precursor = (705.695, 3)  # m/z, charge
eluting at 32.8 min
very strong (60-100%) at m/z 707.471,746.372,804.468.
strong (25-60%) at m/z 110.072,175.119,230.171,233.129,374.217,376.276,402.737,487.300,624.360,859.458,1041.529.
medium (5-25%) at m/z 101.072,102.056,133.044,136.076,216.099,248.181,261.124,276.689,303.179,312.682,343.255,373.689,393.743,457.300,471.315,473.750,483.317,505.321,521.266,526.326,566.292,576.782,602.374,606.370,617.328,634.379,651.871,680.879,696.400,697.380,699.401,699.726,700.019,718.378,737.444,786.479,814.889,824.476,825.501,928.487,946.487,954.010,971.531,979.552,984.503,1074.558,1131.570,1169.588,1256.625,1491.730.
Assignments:
ion	m/z
y1 +R	175.119
y2 +Q	303.179
y3 +A	374.217
y4 +L	487.300
y5 +H	624.360
y5^2	312.682
y6 +L	737.444
y7 +S	824.476
y8 +C[Carbamidomethyl]	984.503
y9 +G	1041.529
y9^2	521.266
y10 +Q	1169.588
y11 +S	1256.625
b1 +[TMT6plex]-I	343.255
b2 +N	457.300
b3 +C[Carbamidomethyl]	617.328
b4 +E	746.372
b5 +L	859.458
b6 +S	946.487
b7 +Q	1074.558
b8 +G	1131.570
b11 +C[Carbamidomethyl]SL	1491.730
b12^2 +H	814.889
y10-NH3^2	576.782
b6-H2O	928.487
a4	718.378
prec-NH3^3	700.019
int(SQ)	216.099
imm(Q)	101.072
imm(E)	102.056
imm(H)	110.072
imm(C(cam))	133.044
tag ion	230.171
Sequence: [TMT6plex]-INC[Carbamidomethyl]ELSQGC[Carbamidomethyl]SLHLAQR
Probability: 99%
Lower-ranked matches: n/a
Modified residues: a TMT 6/10/11-plex tag on the N-terminus, carbamidomethylation on C3 and carbamidomethylation on C9
Calculated monoisotopic mass: 2114.0564 Da
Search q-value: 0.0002
Protein match: Sortilin-related receptor (Sorl1, P0DSP1)
Residues: 465-480
Protein's organism: Rattus norvegicus
Neutral mass: 2114.063 Da

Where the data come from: Taxon: Rattus norvegicus. Conditions of this sample: material: adenohypophysis; multiplexed conditions: negative control and GnRH (gonadorelin) treated. The protease here was trypsin. MS2 spectra: HCD, acquired on Q Exactive HF.